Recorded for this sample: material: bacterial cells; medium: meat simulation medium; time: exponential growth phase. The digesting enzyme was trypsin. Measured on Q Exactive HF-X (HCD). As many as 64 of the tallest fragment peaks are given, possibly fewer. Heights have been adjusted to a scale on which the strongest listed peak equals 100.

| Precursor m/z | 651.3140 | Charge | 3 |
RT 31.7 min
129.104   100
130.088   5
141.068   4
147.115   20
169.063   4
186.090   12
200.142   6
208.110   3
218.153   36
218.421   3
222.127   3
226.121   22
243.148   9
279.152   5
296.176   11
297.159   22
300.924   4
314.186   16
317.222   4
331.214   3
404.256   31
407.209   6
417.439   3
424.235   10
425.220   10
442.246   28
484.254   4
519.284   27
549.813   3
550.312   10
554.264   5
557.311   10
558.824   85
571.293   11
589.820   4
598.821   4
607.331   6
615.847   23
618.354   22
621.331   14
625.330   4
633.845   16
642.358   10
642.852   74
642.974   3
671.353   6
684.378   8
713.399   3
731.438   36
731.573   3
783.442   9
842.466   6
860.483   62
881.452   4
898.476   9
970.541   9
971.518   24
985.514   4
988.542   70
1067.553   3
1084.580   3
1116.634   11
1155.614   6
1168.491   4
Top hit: LSDVHDQDEEINPAGGQK (confidence 60%); else other (confidence 40%)
Observed mass: 1950.920 Da
Identified fragments: 129.104 is y1-H2O, 130.088 is y1-NH3, 147.115 is y1, 557.311 is y6, 671.353 is y7, 1168.491 is b10
Probably co-isolated: ANKQELVDSVAK (2+), giving 186.090 is b2, 218.153 is y2, 314.186 is b3, 317.222 is y3, 404.256 is y4, 442.246 is b4, 519.284 is y5, 571.293 is b5, 618.354 is y6, 684.378 is b6, 731.438 is y7, 783.442 is b7, 860.483 is y8, 898.476 is b8, 988.542 is y9, 1084.580 is b10, 1116.634 is y10, 1155.614 is b11